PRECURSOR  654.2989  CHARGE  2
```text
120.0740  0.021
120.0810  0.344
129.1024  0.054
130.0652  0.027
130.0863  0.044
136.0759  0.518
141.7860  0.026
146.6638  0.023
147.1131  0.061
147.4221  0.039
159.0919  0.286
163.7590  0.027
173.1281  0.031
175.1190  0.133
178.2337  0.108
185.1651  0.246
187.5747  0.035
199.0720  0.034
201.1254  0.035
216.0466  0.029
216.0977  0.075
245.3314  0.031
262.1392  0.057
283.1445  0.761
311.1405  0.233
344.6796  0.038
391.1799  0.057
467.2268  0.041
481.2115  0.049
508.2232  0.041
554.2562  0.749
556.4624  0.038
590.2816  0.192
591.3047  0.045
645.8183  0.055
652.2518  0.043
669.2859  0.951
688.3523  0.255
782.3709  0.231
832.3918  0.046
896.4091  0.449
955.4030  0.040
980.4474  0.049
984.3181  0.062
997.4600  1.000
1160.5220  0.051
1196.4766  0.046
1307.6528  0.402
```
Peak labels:
y1: 175.1190
y3: 467.2268
y4: 554.2562
y5: 669.2859
y6: 782.3709
y7: 896.4091
y8: 997.4600
y9: 1160.5220
b2: 311.1405
y5-NH3: 652.2518
y8-NH3: 980.4474
b4-H2O: 508.2232
a2: 283.1445
internal TN: 216.0977
F immonium: 120.0810
Y immonium: 136.0759
Top hit: FYTNIN(+0.98)SYER
Probability: 99%
Precursor mass error: +0.2 ppm; Bond coverage: 8 of 9; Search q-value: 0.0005; Species: Trichoplusia ni; Precursor neutral mass: 1306.583 Da

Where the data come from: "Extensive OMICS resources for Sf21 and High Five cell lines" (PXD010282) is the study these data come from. The study's record names Spodoptera frugiperda and Trichoplusia ni. Experimental condition: strain: High Five; material: cells; extract: tryptic peptides, high pH reversed-phase prefractionated; method: MaxQuant Andromeda peak list, HCD FTMS. The proteins had been digested by trypsin. Processing: isotope clusters collapsed and converted to charge 1; other peaks left as measured.